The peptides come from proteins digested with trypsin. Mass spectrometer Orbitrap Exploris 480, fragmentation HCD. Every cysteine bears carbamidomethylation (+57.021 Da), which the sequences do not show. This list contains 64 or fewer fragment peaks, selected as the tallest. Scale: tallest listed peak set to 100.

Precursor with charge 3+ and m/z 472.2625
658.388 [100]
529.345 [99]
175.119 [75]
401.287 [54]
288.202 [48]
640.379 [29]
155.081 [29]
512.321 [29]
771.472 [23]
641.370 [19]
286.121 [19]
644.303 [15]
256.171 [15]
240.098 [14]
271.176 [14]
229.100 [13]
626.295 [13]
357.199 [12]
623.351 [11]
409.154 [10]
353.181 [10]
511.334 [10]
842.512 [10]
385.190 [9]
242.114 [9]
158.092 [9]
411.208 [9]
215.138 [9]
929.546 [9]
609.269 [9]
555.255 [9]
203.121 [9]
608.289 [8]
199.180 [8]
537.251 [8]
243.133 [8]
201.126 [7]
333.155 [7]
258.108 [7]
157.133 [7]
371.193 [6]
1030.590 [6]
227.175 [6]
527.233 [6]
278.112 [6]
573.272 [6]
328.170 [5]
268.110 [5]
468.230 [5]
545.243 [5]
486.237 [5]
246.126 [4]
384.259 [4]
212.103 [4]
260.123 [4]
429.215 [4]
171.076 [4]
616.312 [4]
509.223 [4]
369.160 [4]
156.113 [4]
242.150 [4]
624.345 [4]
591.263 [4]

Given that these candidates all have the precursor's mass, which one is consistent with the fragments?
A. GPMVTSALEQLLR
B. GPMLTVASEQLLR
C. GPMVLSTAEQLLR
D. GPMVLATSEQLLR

A.

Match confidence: 0.99
Peak annotations: 155.081 -> b2, 158.092 -> y1-NH3, 175.119 -> y1, 199.180 -> int LL-CO, 215.138 -> int LE-CO, 227.175 -> int LL, 229.100 -> int PM, 240.098 -> int EQ-H2O, 242.114 -> int TSA-H2O, 242.150 -> int QL, 243.133 -> int LE, 258.108 -> int EQ, 260.123 -> int TSA, 268.110 -> b3-H2O, 271.176 -> y2-NH3, 286.121 -> b3, 288.202 -> y2, 328.170 -> int PMV, 353.181 -> int LEQ-H2O, 371.193 -> int LEQ, 384.259 -> y3-NH3, 385.190 -> b4, 401.287 -> y3, 429.215 -> int PMVT, 468.230 -> b5-H2O, 486.237 -> b5, 511.334 -> y4-H2O, 512.321 -> y4-NH3, 529.345 -> y4, 555.255 -> b6-H2O, 573.272 -> b6, 616.312 -> a7, 626.295 -> b7-H2O, 640.379 -> y5-H2O, 644.303 -> b7, 658.388 -> y5, 771.472 -> y6, 842.512 -> y7, 929.546 -> y8, 1030.590 -> y9